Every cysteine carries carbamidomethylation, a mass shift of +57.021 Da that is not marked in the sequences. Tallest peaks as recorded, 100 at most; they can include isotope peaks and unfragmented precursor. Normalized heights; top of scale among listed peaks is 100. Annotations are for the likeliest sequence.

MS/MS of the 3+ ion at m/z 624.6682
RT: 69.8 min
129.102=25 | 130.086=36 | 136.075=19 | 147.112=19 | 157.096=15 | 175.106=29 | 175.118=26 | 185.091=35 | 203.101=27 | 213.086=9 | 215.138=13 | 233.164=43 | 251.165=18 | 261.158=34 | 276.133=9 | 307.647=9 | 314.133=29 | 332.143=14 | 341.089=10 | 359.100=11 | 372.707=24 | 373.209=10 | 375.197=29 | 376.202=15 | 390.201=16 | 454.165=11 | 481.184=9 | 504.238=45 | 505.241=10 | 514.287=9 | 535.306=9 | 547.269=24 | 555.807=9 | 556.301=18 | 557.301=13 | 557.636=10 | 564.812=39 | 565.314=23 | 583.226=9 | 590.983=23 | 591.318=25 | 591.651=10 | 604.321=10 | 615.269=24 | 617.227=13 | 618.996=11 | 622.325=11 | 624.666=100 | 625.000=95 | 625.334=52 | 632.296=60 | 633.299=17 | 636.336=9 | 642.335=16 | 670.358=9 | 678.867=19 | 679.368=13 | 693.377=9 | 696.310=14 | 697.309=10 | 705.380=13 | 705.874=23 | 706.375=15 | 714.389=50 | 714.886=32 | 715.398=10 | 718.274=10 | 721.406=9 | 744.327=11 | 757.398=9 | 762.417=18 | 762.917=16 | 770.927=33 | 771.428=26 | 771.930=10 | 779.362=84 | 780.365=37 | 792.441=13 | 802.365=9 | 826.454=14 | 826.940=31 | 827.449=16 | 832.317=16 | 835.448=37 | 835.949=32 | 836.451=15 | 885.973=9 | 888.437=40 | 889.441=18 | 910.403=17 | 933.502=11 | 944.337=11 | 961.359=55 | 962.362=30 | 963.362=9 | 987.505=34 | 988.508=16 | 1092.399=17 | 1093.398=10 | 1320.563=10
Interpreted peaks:
175.118	y1
251.165	y4^2
372.707	y6^2
564.812	y9^2
622.325	y10^2
678.867	y11^2
714.389	y12^2
770.927	y13^2
514.287	y13^3
835.448	y14^2
557.301	y14^3
885.973	y15^2
590.983	y15^3
203.101	b2
332.143	b3
555.807	y9-H2O^2
556.301	y9-NH3^2
670.358	y11-NH3^2
705.380	y12-H2O^2
705.874	y12-NH3^2
762.417	y13-NH3^2
826.940	y14-NH3^2
185.091	b2-H2O
314.133	b3-H2O
175.106	a2
618.996	precursor-NH3^3
624.666	precursor^3
373.209	y6^2+i
557.636	y14^3+i
565.314	y9^2+i
591.318	y15^3+i
591.651	y15^3+2i
625.000	precursor^3+i
625.334	precursor^3+2i
679.368	y11^2+i
706.375	y12-NH3^2+i
714.886	y12^2+i
762.917	y13-NH3^2+i
771.428	y13^2+i
771.930	y13^2+2i
827.449	y14-NH3^2+i
835.949	y14^2+i
836.451	y14^2+2i
Candidates, best first:
1. TTELAIDIRDNELRGR	firm
Calculated mass: 1870.9861 Da | Explained intensity: 49% | Cleavages seen: 10 of 15 | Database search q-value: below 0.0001 | Protein match: Scinderin like a (scinla, A0A671V506) | Protein positions: 185-200 | Precursor neutral mass: 1870.983 Da

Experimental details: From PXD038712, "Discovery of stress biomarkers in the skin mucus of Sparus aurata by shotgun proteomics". The sample analysed here came from Sparus aurata. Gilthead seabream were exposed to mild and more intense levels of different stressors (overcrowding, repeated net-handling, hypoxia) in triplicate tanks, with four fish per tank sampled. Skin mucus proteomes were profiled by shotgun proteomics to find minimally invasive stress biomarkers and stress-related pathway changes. Recorded for this sample: material: skin mucus; treatment: hypoxia. The peptides result from digestion with trypsin. Instrument = Q Exactive.